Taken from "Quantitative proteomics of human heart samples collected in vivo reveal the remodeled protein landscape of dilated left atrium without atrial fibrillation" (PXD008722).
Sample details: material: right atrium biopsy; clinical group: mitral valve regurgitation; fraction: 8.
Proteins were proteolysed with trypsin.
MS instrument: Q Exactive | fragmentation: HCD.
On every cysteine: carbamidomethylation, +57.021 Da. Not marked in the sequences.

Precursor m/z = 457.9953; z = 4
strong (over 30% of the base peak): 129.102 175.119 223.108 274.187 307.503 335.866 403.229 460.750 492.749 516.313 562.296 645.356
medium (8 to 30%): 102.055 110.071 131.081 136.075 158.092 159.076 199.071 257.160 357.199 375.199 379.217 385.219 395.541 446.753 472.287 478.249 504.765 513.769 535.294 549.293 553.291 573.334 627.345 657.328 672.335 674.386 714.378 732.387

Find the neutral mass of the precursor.
From (m/z − 1.00728) × 4 we get 1827.952 Da.

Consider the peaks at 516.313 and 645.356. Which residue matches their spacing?
Delta = 129.043; match: glutamate (E) (residue mass 129.043).

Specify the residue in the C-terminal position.
Arginine, written R.

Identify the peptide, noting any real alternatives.
LKNKHESM(ox)ISELEVR 0.98

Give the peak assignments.
immonium E at 102.055, immonium H at 110.071, y1-NH3 at 158.092, y1 at 175.119, y2-NH3 at 257.160, y2 at 274.187, y3-H2O at 385.219, b10+++ at 395.541, y3 at 403.229, b8++ at 492.749, y4 at 516.313, b9++ at 549.293, y5-H2O at 627.345, y5 at 645.356, b11++ at 657.328, y6-H2O at 714.378, y6 at 732.387

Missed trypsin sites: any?
It contains 2, located after K2 and K4.

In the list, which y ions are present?
y1, y2, y3, y4, y5 and y6.

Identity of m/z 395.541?
m/z 395.541 is identified as b10+++, representing the first 10 residues (LKNKHESMIS), charge 3+.